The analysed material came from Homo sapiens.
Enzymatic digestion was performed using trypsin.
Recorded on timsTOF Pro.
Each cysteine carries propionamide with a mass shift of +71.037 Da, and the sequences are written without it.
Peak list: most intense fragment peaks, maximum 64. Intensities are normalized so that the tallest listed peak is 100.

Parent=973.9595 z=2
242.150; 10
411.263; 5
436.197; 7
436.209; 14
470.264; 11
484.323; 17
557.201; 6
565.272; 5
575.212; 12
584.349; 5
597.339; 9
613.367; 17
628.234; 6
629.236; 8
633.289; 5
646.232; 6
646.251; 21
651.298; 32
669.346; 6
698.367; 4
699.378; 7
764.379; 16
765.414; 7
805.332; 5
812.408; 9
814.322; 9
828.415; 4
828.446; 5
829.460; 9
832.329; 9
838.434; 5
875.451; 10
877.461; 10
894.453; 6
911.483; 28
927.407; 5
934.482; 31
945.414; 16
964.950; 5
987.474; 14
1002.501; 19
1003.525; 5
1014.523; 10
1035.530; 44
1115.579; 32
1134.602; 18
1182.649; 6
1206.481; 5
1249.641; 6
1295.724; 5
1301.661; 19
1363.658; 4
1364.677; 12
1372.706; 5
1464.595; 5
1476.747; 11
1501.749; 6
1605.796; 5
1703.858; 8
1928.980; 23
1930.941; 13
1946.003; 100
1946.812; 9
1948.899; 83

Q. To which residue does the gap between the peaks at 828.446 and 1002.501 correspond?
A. The gap comes to 174.055. The residue that fits is cysteine (C) with propionamide, residue mass 174.046.

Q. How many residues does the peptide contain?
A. 17 residues long.

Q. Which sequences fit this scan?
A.
1. DAGMAEAWLCSQEPLVR | almost certain

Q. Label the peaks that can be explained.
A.
ion	m/z
y4+	484.323
b6-H2O+	557.201
b6+	575.212
y5+	613.367
b7-H2O+	628.234
b7+	646.251
b8-H2O+	814.322
y7+	828.446
b8+	832.329
b9-H2O+	927.407
b9+	945.414
precursor-H2O++	964.950
y8+	1002.501
y9+	1115.579
b11+	1206.481
y10+	1301.661
y11+	1372.706
y12+	1501.749
Probably co-isolated: LQVELDNVTGLLSQSDSK, charge 2, m/z 973.50; its peaks: b2+ 242.150, b4+ 470.264, y6+ 651.298, b6+ 698.367, y7+ 764.379, y8+ 877.461, b8+ 911.483, y9+ 934.482, y10+ 1035.530, y11+ 1134.602, b12+ 1295.724, y14+ 1476.747, y15+ 1605.796